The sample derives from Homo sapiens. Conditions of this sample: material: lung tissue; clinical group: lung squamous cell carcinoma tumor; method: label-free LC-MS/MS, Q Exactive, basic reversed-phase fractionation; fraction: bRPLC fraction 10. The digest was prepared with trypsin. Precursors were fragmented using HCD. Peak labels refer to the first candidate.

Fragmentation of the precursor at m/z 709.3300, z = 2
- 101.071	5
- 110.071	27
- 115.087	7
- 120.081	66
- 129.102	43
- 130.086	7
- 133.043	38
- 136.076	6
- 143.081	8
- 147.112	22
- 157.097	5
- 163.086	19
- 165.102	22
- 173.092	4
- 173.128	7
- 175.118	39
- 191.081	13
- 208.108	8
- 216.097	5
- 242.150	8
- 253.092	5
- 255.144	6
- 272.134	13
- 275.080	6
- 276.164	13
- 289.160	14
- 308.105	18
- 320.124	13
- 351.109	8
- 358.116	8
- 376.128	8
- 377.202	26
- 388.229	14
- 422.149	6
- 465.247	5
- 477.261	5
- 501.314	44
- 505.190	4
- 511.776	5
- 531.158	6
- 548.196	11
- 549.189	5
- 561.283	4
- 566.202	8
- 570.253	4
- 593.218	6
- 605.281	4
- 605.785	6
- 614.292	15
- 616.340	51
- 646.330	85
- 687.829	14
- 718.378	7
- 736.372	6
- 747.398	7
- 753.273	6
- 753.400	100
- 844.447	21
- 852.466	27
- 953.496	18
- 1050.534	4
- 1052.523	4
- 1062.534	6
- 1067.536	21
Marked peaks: 175.12 y1 +R, 289.16 y2 +N, 388.23 y3 +V, 501.31 y4 +I, 616.34 y5 +D, 753.40 y6 +H, 377.20 y6++, 852.47 y7 +V, 477.26 y8++ +T, 614.29 y10++ +C[Carbamidomethyl]N, 191.08 b1 +[Carbamyl]-F, 351.11 b2 +C[Carbamidomethyl], 566.20 b4 +NT, 272.13 y2-NH3, 736.37 y6-NH3, 1050.53 y9-NH3, 605.79 y10-NH3++, 548.20 b4-H2O, 163.09 a1, 216.10 internal NT, 253.09 internal HD, 275.08 internal C[Carbamidomethyl]N, 358.12 internal C[Carbamidomethyl]NT-H2O, 376.13 internal C[Carbamidomethyl]NT, 465.25 internal VHDI, 110.07 H immonium, 120.08 F immonium, 133.04 C(cam) immonium
Matches:
  [Carbamyl]-FC[Carbamidomethyl]NTVHDIVNR (90%)
Precursor mass error: -8.0 ppm | Share of listed intensity explained: 58% | Protein: Cleavage and polyadenylation specificity factor subunit 3 (CPSF3, Q9UKF6) | Protein positions: 222-232 | Precursor neutral mass: 1416.645 Da